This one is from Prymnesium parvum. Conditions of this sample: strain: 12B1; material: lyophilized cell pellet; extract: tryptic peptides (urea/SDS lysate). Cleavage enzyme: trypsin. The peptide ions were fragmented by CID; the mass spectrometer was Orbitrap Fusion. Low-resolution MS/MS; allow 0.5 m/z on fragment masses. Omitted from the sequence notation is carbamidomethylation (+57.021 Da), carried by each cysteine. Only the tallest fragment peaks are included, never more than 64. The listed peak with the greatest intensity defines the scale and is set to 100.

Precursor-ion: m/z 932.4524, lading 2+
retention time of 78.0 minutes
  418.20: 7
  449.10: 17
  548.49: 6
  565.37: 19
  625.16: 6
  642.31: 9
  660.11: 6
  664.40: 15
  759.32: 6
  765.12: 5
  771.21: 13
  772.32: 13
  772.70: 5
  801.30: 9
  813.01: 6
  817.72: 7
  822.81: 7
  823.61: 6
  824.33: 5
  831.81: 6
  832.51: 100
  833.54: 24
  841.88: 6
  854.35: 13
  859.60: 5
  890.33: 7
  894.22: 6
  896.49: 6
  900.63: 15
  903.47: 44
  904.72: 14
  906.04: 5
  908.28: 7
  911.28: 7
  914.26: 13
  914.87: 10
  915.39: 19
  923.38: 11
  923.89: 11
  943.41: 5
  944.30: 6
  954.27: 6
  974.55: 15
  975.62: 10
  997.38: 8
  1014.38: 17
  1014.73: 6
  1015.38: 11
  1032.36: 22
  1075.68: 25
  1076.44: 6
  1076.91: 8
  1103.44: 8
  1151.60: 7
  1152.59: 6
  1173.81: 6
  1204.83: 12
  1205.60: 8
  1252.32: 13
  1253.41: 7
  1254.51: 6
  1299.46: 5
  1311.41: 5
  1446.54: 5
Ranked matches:
- ESSGNGQETAAPAVFGLTK (0.99)
Calculated mass: 1862.9010 Da; Precursor error: -5.8 ppm; Backbone bonds with an ion: 8 of 18
What each peak is: 832.51 -> y_8 | 903.47 -> y_9 | 1075.68 -> y_11 | 833.54 -> y_8 isotope | 1032.36 -> b_11 | 565.37 -> y_5 | 1014.38 -> b_11-H2O | 974.55 -> y_10 | 664.40 -> y_6 | 772.32 -> b_8-NH3 | 771.21 -> b_8-H2O | 1204.83 -> y_12 | 923.38 -> parent-H2O++ | 975.62 -> y_10 isotope | 642.31 -> b_7-H2O | 890.33 -> b_9 | 418.20 -> y_4 | 944.30 -> b_10-NH3 | 1446.54 -> b_15 | 943.41 -> b_10-H2O | 1299.46 -> b_14